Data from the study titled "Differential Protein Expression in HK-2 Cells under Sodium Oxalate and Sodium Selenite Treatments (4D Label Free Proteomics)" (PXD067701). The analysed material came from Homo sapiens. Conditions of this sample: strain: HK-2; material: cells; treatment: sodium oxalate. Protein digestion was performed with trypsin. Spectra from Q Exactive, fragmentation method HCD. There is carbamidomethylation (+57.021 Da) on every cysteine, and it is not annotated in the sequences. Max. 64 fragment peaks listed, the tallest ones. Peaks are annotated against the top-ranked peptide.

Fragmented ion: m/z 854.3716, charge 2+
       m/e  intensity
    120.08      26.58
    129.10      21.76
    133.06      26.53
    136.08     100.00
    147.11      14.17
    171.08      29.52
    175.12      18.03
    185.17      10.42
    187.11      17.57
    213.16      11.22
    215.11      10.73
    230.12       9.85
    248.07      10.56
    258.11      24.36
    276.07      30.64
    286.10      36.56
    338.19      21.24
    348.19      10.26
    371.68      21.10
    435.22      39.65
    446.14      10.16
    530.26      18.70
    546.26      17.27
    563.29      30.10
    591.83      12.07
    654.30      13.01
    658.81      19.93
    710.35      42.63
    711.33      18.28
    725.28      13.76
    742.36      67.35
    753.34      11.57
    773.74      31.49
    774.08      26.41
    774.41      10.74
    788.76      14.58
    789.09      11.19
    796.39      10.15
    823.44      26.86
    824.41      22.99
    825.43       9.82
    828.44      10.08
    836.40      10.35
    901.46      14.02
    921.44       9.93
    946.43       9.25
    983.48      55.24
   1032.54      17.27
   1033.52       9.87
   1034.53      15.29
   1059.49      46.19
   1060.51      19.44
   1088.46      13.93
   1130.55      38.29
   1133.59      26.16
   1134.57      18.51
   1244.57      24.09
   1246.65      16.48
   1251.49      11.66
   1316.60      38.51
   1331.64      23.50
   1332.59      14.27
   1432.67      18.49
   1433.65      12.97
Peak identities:
| m/z | ion |
|---|---|
| 147.11 | y(1) |
| 348.19 | y(3) |
| 435.22 | y(4) |
| 563.29 | y(5) |
| 710.35 | y(6) |
| 823.44 | y(7) |
| 983.48 | y(8) |
| 1130.55 | y(9) |
| 1244.57 | y(10) |
| 1331.64 | y(11) |
| 1432.67 | y(12) |
| 276.07 | b(2) |
| 725.28 | b(6) |
| 129.10 | y(1)-H2O |
| 546.26 | y(5)-NH3 |
| 446.14 | b(4)-H2O |
| 248.07 | a(2) |
| 120.08 | F immonium |
Candidate: DCTSNFCLFQSNSK [very high]
Modifications: only the fixed ones | Molecular formula: C70H106N20O26S2 | Theoretical neutral mass: 1706.7029 Da | Mass error: +15.1 ppm | Bond coverage: 11 of 13 | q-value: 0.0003 | Source protein: Serotransferrin (TF, Q29443) | Protein positions: 640-653 | Organism: Bos taurus | Termini: one end was not made by the enzyme | Order taken from the database: D1-C2, N12-S13